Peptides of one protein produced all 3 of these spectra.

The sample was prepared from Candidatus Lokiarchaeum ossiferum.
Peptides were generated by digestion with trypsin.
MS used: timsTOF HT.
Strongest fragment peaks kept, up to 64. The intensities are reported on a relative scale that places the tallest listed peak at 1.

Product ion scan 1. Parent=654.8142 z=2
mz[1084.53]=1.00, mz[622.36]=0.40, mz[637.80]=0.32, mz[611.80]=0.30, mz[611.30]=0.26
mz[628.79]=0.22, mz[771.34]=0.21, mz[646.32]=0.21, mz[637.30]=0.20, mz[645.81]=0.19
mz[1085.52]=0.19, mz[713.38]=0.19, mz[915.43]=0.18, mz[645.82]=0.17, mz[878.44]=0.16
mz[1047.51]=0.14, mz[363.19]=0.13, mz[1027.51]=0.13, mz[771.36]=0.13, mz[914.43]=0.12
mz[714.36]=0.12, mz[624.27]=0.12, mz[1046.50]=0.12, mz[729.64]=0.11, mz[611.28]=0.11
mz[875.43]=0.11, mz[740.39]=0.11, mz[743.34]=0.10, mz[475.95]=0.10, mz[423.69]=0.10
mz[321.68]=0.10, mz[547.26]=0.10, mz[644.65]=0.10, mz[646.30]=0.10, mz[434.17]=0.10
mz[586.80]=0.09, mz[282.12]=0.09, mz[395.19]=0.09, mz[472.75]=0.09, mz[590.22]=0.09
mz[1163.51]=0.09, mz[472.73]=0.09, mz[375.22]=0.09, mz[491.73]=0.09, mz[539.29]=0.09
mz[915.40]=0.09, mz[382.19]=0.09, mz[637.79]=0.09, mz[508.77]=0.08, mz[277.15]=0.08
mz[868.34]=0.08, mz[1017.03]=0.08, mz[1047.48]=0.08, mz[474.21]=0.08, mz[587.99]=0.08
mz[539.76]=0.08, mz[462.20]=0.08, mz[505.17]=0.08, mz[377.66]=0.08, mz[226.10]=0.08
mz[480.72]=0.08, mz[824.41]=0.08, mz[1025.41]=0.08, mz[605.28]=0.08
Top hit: SHGLNDFYLDK
Chance of being right: 99%
Other possibilities: none in contention
Peak annotations: 282.12 b3, 375.22 y3, 377.66 b7-NH3²⁺, 611.30 y10²⁺, 611.80 y10²⁺ M+1, 624.27 b6, 645.81 p-H2O²⁺, 646.30 p-NH3²⁺, 646.32 p-H2O²⁺ M+1, 771.34 b7, 914.43 y7, 1027.51 y8, 1047.48 b9, 1084.53 y9

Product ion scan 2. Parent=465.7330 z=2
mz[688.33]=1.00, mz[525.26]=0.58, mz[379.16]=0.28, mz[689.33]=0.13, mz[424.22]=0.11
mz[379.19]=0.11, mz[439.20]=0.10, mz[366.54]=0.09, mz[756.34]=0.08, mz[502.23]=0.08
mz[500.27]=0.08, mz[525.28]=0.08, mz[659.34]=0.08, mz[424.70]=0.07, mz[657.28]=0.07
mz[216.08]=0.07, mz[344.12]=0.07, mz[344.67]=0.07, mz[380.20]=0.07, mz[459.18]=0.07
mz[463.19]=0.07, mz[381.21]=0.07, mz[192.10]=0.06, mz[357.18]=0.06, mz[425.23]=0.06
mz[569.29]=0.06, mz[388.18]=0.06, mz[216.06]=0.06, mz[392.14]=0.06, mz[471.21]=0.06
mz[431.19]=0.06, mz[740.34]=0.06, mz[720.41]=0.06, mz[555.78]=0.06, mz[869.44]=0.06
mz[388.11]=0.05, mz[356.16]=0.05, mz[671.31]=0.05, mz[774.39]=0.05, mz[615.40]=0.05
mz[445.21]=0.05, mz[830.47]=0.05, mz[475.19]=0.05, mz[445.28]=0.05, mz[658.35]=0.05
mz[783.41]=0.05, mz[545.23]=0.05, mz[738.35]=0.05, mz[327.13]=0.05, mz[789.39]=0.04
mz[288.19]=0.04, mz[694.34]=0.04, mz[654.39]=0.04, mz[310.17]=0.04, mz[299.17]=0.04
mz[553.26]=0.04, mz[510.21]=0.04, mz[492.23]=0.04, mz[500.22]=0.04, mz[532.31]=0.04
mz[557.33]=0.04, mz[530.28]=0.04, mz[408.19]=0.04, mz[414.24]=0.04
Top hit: EIYTNYK
Chance of being right: 85%
Other possibilities: none in contention
Peak annotations: 310.17 y2, 344.67 y5²⁺, 379.16 int(YTN), 388.18 b3-H2O, 424.22 y3, 525.26 y4, 671.31 y5-NH3, 688.33 y5, 783.41 y6-H2O

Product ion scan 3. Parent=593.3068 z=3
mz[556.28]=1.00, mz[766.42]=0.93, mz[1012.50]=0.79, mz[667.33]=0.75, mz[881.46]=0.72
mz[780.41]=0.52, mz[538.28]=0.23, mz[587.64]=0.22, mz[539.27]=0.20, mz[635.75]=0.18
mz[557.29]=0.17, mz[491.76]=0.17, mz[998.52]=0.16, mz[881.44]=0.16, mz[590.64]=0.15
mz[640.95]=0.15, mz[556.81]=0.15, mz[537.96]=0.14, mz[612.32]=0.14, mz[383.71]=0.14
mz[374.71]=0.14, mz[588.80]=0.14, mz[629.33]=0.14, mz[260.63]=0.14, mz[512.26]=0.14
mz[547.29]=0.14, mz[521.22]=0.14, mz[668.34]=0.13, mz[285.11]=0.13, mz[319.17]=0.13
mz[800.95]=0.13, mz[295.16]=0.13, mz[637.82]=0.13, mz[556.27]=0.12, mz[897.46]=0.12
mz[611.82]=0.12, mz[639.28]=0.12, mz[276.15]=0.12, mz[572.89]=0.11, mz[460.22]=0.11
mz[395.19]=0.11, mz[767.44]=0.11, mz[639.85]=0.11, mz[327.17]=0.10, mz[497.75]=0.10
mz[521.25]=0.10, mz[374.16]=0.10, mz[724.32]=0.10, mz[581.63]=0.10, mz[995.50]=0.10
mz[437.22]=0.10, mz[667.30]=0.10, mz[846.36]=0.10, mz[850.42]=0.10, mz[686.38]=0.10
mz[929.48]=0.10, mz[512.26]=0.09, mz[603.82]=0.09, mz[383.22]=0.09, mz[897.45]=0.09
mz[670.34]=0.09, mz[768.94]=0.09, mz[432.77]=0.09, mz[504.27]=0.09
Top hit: RNPSTPIMTIYLDEK
Chance of being right: 99%
Other possibilities: none in contention
Peak annotations: 276.15 y2, 327.17 b6²⁺, 374.16 y3-NH3, 374.71 b7-H2O²⁺, 383.71 b7²⁺, 437.22 b4-H2O, 497.75 y8-H2O²⁺, 504.27 y4, 538.28 b5-H2O, 547.29 b10-H2O²⁺, 556.28 b5, 587.64 p-NH3³⁺, 611.82 y10²⁺, 612.32 y10²⁺ M+1, 629.33 b11-NH3²⁺, 637.82 b11²⁺, 667.33 y5, 766.42 b7, 780.41 y6, 881.46 y7, 897.46 b8, 998.52 b9, 1012.50 y8

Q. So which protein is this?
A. DNA-directed RNA polymerase subunit Rpo1C (rpo1C, A0ABY6HP60).

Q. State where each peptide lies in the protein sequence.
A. SHGLNDFYLDK (29-39), EIYTNYK (60-66), RNPSTPIMTIYLDEK (121-135).

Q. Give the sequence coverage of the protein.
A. Of the 416 residues in the protein, the peptides cover 33, or 8%.